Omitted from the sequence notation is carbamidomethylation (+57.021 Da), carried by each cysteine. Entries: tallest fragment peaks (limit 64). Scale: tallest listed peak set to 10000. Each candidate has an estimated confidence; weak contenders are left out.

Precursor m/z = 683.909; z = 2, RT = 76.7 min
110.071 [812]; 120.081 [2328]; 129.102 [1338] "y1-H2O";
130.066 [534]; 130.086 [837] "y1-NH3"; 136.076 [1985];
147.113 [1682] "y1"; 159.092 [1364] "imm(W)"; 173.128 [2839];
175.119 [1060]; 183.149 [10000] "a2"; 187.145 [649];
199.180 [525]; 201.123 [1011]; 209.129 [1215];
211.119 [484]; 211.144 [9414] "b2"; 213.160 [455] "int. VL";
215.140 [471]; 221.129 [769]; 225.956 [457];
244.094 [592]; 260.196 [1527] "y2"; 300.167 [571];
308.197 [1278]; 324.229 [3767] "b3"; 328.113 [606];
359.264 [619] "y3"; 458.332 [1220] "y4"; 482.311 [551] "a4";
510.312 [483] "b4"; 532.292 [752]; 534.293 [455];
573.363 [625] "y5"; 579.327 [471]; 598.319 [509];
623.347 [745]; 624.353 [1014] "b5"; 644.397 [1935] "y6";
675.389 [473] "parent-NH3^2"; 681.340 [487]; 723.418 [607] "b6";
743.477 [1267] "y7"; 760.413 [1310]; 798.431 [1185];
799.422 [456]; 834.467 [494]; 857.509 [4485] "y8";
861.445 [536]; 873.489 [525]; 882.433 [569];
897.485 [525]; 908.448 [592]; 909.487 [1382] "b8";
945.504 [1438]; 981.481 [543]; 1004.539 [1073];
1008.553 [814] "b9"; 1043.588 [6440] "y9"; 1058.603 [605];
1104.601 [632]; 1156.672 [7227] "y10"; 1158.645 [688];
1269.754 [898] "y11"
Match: PILWNVADVVLK
Estimated confidence: 99%
Mods: none
Elemental formula: C66H107N15O16
Intensity explained: 65%
Backbone bonds with an ion: 11 of 11
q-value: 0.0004
Neutral mass: 1365.803 Da

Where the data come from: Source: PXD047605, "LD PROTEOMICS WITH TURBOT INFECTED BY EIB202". Organism(s): Scophthalmus maximus. Enzyme used for proteolysis: trypsin. Spectra from Q Exactive HF, fragmentation method HCD.